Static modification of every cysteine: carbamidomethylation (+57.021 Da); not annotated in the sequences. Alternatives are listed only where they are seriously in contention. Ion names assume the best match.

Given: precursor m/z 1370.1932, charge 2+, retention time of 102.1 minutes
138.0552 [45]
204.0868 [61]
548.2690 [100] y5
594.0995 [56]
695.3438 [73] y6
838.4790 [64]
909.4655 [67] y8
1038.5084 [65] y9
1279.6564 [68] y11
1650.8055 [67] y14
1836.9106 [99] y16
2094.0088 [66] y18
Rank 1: VYVGNLAWSVDQQQLETLFSEQGK - 90%
Monoisotopic mass: 2738.3552 Da
Precursor mass error: +6.1 ppm
Explained intensity: 73%
Cleavages seen: 8 of 23
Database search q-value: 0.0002
Protein match: RRM domain-containing protein (A0A3Q7ISK0)
Position in protein: 207-230
Taxon: Solanum lycopersicum

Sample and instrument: The sample analysed here came from Solanum lycopersicum. Proteomes of tomato Micro-Tom wild type and gh3 mutant stamens are compared. Stamens from 10 mm buds were sampled under normal conditions and after 5 days of heat stress. The design tests genotype and heat effects. Sample conditions: strain: Micro-Tom; material: stamens from 10 mm floral buds. The protease here was trypsin. Mass spectrometer used: Q Exactive.